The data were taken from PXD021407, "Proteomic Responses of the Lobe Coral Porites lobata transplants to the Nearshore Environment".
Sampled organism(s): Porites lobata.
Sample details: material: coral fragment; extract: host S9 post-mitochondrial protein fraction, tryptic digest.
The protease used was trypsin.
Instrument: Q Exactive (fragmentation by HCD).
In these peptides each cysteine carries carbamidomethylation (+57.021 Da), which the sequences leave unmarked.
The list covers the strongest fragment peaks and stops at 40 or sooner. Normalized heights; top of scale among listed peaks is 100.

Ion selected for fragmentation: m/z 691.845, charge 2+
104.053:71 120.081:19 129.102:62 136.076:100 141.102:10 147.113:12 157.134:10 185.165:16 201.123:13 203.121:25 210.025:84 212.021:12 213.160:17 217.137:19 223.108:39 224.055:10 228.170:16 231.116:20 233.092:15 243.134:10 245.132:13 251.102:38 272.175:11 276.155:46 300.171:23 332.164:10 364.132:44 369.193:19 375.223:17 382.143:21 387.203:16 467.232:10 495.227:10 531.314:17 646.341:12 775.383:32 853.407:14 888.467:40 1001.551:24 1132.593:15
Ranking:
- YSMLIEDGVVKE (99%)
PTMs: none
Chemical formula: C61H99N13O21S
Calculated monoisotopic mass: 1381.6799 Da
Intensity explained: 61%
Bond coverage: 8 of 11
From protein: Peroxiredoxin-5 (PLOB_00022057, A0ABN8NMZ8)
Observed mass: 1381.675 Da
What each peak is: 276.155 -> y2 +KE, 375.223 -> y3 +V, 531.314 -> y5 +GV, 646.341 -> y6 +D, 775.383 -> y7 +E, 888.467 -> y8 +I, 1001.551 -> y9 +L, 1132.593 -> y10 +M, 251.102 -> b2 +YS, 382.143 -> b3 +M, 495.227 -> b4 +L, 233.092 -> b2-H2O, 364.132 -> b3-H2O, 223.108 -> a2, 467.232 -> a4, 217.137 -> int. ML-CO, 228.170 -> int. VK, 243.134 -> int. IE, 245.132 -> int. ML, 332.164 -> int. SML, 104.053 -> imm M, 136.076 -> imm Y